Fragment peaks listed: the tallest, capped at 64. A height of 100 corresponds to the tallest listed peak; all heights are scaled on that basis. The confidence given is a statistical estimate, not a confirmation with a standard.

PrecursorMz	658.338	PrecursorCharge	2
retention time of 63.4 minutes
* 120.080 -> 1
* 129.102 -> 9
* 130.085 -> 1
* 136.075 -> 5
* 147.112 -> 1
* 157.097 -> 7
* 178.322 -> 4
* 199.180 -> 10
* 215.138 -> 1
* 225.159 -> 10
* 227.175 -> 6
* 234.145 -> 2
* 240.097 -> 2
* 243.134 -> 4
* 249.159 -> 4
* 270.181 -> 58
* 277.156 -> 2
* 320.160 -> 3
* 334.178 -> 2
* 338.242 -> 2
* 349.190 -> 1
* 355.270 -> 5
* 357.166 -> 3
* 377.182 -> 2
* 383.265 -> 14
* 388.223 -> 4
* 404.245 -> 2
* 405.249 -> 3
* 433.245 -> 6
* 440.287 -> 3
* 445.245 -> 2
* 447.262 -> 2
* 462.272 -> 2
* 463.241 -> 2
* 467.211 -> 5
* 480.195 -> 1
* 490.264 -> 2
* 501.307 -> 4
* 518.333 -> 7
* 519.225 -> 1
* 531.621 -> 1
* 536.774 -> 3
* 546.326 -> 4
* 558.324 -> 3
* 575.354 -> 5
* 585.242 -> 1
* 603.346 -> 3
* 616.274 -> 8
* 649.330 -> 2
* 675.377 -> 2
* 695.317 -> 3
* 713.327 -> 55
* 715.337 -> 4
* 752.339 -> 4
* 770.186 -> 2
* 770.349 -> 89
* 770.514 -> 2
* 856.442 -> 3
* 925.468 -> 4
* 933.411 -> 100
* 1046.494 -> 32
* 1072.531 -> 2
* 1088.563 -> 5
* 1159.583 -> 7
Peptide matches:
1. GVLLYGPPGC[Nethylmaleimide]SK | 99%
Formula: C60H94N14O17S
Calculated mass: 1314.6642 Da
Bonds covered: 9 of 11
Residues the ladder does not order: G1-V2, G9-C10
Fragment ions: y1 +K = 147.11, y2 +S = 234.15, y4 +GC[Nethylmaleimide] = 519.23, y5 +P = 616.27, y6 +P = 713.33, y6(2+) = 357.17, y7 +G = 770.35, y8 +Y = 933.41, y8(2+) = 467.21, y9 +L = 1046.49, y10 +L = 1159.58, b2 +GV = 157.10, b3 +L = 270.18, b4 +L = 383.27, b5 +Y = 546.33, b6 +G = 603.35, y1-17 = 130.09, y6-18 = 695.32, y7-18 = 752.34, a2 = 129.10, a4 = 355.27, a5 = 518.33, a6 = 575.35, p-18(2+) = 649.33, int(LL-28) = 199.18, int(LL) = 227.18, int(LY-28) = 249.16, int(LY) = 277.16, int(LYG) = 334.18, int(LLYG) = 447.26, Y immonium = 136.08

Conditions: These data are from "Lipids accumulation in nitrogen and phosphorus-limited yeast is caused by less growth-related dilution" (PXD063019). Species listed for the study: Yarrowia lipolytica and Rhodotorula toruloides. Sample details: strain: IFO0880; material: cells; method: label-free data-dependent acquisition, Orbitrap Fusion Lumos. Digest: trypsin. The fragmentation method was HCD.